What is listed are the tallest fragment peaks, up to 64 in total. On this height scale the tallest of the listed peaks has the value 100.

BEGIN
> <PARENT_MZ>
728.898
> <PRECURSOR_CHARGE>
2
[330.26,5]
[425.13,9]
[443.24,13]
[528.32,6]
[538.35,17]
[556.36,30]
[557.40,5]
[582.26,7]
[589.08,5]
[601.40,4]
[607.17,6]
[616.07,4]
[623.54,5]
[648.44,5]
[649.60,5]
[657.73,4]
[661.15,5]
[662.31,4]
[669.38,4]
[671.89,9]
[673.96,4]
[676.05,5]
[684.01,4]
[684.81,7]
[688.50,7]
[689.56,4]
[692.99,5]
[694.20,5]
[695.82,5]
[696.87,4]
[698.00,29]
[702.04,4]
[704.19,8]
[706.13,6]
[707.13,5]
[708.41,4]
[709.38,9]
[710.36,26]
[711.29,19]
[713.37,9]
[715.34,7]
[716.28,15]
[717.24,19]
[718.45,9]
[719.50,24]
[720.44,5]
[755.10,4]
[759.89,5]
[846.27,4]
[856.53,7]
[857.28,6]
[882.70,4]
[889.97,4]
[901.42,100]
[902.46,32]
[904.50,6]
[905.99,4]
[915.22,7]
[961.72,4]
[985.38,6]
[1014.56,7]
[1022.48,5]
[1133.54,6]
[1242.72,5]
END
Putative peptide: TLDLIPSDGLLDGK (0.90)
Molecular formula: C64H109N15O23 | Calculated monoisotopic mass: 1455.7821 Da | Intensity explained: 39% | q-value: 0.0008 | Taxon: Ceratopteris richardii | Order not shown by the fragments: T1-L2, P6-S7, D8-K14
Peaks accounted for: y7 at 717.24, y9 at 901.42, y10 at 1014.56, y12 at 1242.72, b3 at 330.26, b4 at 443.24, b5 at 556.36, b4-18 at 425.13, b5-18 at 538.35, b5 M+1 at 557.40, y9 M+1 at 902.46

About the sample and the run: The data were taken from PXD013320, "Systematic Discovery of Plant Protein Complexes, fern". The sample comes from Ceratopteris richardii. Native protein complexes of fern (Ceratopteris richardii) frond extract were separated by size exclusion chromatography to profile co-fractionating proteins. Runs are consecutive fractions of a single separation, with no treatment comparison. Sample conditions: run type: fraction series; material: frond extract; extract: native extract, size exclusion chromatography. Digested with trypsin. These spectra were measured on Orbitrap Fusion. The fragment scans are low resolution (about ±0.5 m/z).